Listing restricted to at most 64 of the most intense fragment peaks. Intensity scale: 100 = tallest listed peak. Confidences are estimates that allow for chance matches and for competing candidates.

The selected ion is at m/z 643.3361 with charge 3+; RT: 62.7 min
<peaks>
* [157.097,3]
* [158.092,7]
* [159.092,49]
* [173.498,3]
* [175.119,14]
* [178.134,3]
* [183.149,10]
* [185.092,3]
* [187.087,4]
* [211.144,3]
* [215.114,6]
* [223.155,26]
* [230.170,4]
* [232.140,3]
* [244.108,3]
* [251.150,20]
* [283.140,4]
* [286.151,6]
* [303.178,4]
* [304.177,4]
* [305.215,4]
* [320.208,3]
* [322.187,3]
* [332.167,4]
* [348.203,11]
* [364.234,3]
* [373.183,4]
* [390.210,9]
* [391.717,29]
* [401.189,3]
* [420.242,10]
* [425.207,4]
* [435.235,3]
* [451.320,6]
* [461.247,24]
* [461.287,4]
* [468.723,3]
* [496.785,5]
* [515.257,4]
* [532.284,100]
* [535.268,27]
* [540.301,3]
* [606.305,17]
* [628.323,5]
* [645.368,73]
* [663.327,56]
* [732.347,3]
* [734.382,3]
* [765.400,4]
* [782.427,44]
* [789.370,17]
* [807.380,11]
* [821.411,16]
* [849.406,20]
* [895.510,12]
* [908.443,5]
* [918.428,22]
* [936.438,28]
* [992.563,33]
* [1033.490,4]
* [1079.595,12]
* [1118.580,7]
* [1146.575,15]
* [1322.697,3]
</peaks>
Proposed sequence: (+304.21)-DDAGWSPLHIAASAGR
Estimated confidence: firm
Alternatives: nothing close
Mods: a TMTpro tag on the N-terminus; Formula: C78[13C]7H131N23[15N]2O26; Error: -0.4 ppm; Cleavages seen: 15 of 15; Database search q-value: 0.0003; Source protein: 26S proteasome non-ATPase regulatory subunit 10 (Psmd10, Q9Z2X3); Location: 70-85; Protein's organism: Rattus norvegicus; Neutral mass: 1926.986 Da; Residues the ladder does not order: none
Interpreted peaks:
<peaks>
* [157.097,3] "SP-28 internal"
* [158.092,7] "y1-17"
* [159.092,49] "Imm-W"
* [173.498,3] "?"
* [175.119,14] "y1"
* [178.134,3] "?"
* [183.149,10] "PL-28 internal"
* [185.092,3] "SP internal"
* [187.087,4] "?"
* [211.144,3] "PL internal"
* [215.114,6] "y2-17"
* [223.155,26] "LH-28 internal"
* [230.170,4] "?"
* [232.140,3] "y2"
* [244.108,3] "GW internal"
* [251.150,20] "LH internal"
* [283.140,4] "?"
* [286.151,6] "y3-17"
* [303.178,4] "y3"
* [304.177,4] "?"
* [305.215,4] "intact tag"
* [320.208,3] "?"
* [322.187,3] "HIA internal"
* [332.167,4] "?"
* [348.203,11] "PLH internal"
* [364.234,3] "LHI internal"
* [373.183,4] "y4-17"
* [390.210,9] "y4"
* [391.717,29] "y8(2+)"
* [401.189,3] "?"
* [420.242,10] "b1"
* [425.207,4] "?"
* [435.235,3] "SPLH internal"
* [451.320,6] "?"
* [461.247,24] "y5"
* [461.287,4] "PLHI internal"
* [468.723,3] "?"
* [496.785,5] "y10(2+)"
* [515.257,4] "y6-17"
* [532.284,100] "y6"
* [535.268,27] "b2"
* [540.301,3] "y11(2+)"
* [606.305,17] "b3"
* [628.323,5] "?"
* [645.368,73] "y7"
* [663.327,56] "b4"
* [732.347,3] "?"
* [734.382,3] "b11(2+)"
* [765.400,4] "y8-17"
* [782.427,44] "y8"
* [789.370,17] "?"
* [807.380,11] "?"
* [821.411,16] "a5"
* [849.406,20] "b5"
* [895.510,12] "y9"
* [908.443,5] "a6"
* [918.428,22] "b6-18"
* [936.438,28] "b6"
* [992.563,33] "y10"
* [1033.490,4] "b7"
* [1079.595,12] "y11"
* [1118.580,7] "a8"
* [1146.575,15] "b8"
* [1322.697,3] "y13"
</peaks>

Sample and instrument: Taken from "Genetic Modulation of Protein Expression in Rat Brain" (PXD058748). The sample analysed here came from Rattus norvegicus. Conditions of this sample: material: whole brain. Proteins were digested with trypsin. Precursors were fragmented using HCD; instrument: Orbitrap Fusion.